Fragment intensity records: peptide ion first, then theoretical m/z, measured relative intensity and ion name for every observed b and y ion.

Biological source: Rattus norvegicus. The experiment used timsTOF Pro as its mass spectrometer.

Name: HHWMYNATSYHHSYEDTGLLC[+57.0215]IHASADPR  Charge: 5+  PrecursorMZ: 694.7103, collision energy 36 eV
<peaks>
> 272.1717, 100 (y2)
> 273.1375, 32 (y5++)
> 275.1251, 42 (b2)
> 387.1987, 27 (y3)
> 435.1792, 28 (b6++)
> 461.2044, 45 (b3)
> 470.6978, 51 (b7++)
> 521.2216, 26 (b8++)
> 545.2678, 12 (y5)
> 570.2849, 37 (y10++)
> 592.2449, 77 (b4)
> 616.3049, 33 (y6)
> 655.3377, 52 (y12++)
> 705.8616, 47 (y13++)
> 753.3638, 23 (y7)
> 755.3082, 80 (b5)
> 763.3750, 70 (y14++)
> 826.8442, 38 (b13++)
> 827.8963, 59 (y15++)
> 869.3511, 23 (b6)
> 908.3759, 57 (b14++)
> 940.3882, 26 (b7)
> 1021.4734, 39 (y18++)
> 1026.4785, 19 (y9)
> 1030.4106, 44 (b16++)
> 1109.4452, 45 (b18++)
> 1139.5626, 10 (y10)
> 1165.9873, 11 (b19++)
> 1222.5293, 31 (b20++)
</peaks>

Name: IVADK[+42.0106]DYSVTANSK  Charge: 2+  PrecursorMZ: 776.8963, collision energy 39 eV
<peaks>
> 213.1598, 47 (b2)
> 234.1448, 30 (y2)
> 284.1969, 28 (b3)
> 348.1877, 58 (y3)
> 399.2238, 45 (b4)
> 419.2249, 32 (y4)
> 520.2725, 100 (y5)
> 569.3293, 44 (b5)
> 619.3409, 32 (y6)
> 684.3563, 33 (b6)
> 706.3730, 100 (y7)
> 847.4196, 27 (b7)
> 869.4363, 79 (y8)
> 934.4517, 11 (b8)
> 984.4633, 71 (y9)
> 1033.5200, 26 (b9)
> 1134.5677, 27 (b10)
> 1154.5688, 40 (y10)
> 1205.6049, 24 (b11)
> 1269.5957, 56 (y11)
> 1319.6478, 5 (b12)
> 1340.6328, 62 (y12)
> 1439.7013, 12 (y13)
</peaks>

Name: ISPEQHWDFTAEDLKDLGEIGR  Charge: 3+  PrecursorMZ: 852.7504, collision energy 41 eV
<peaks>
> 201.1234, 73 (b2)
> 427.2187, 63 (b4)
> 444.2509, 100 (y8++)
> 474.2671, 47 (y4)
> 500.7929, 52 (y9++)
> 531.2885, 50 (y5)
> 555.2773, 60 (b5)
> 558.3064, 65 (y10++)
> 622.8277, 51 (y11++)
> 644.3726, 45 (y6)
> 708.8701, 88 (y13++)
> 759.3995, 75 (y7)
> 839.9178, 48 (y15++)
> 878.4155, 90 (b7)
> 887.4945, 40 (y8)
> 932.9574, 67 (y16++)
> 956.9392, 37 (b16++)
> 993.4424, 38 (b8)
> 1000.5786, 47 (y9)
> 1001.4869, 57 (y17++)
> 1065.5161, 62 (y18++)
> 1115.6055, 17 (y10)
> 1178.5638, 82 (y20++)
> 1222.0798, 21 (y21++)
> 1315.6852, 47 (y12)
</peaks>

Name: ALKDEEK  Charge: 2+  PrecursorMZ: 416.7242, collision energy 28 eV
<peaks>
> 276.1554, 38 (y2)
> 405.1980, 24 (y3)
> 428.2504, 30 (b4)
> 520.2249, 76 (y4)
> 557.2930, 28 (b5)
> 648.3199, 100 (y5)
> 686.3356, 50 (b6)
> 761.4039, 13 (y6)
</peaks>

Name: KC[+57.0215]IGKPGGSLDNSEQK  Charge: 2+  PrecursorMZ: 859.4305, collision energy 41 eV
<peaks>
> 402.2169, 49 (b3)
> 459.2384, 37 (b4)
> 491.2460, 46 (y4)
> 587.3334, 76 (b5)
> 605.2889, 77 (y5)
> 684.3862, 48 (b6)
> 741.4076, 44 (b7)
> 833.4000, 45 (y7)
> 885.4611, 29 (b9)
> 1131.5277, 68 (y11)
> 1227.6150, 100 (b12)
> 1443.6897, 48 (b14)
</peaks>

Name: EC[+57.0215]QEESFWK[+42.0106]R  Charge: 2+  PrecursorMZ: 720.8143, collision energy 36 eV
<peaks>
> 290.0805, 37 (b2)
> 345.2245, 38 (y2)
> 418.1391, 63 (b3)
> 531.3038, 100 (y3)
> 547.1817, 28 (b4)
> 676.2243, 39 (b5)
> 678.3722, 39 (y4)
> 765.4042, 40 (y5)
> 894.4468, 64 (y6)
> 910.3247, 26 (b7)
> 1023.4894, 32 (y7)
> 1096.4041, 34 (b8)
> 1151.5480, 14 (y8)
> 1266.5095, 5 (b9)
</peaks>

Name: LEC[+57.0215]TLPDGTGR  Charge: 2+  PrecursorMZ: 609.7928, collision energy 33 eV
<peaks>
> 232.1404, 40 (y2)
> 390.2096, 21 (y4)
> 403.1646, 17 (b3)
> 504.2122, 20 (b4)
> 505.2365, 3 (y5)
> 602.2892, 100 (y6)
> 617.2963, 21 (b5)
> 715.3734, 17 (y7)
> 816.4210, 19 (y8)
> 976.4517, 15 (y9)
> 1105.4943, 6 (y10)
</peaks>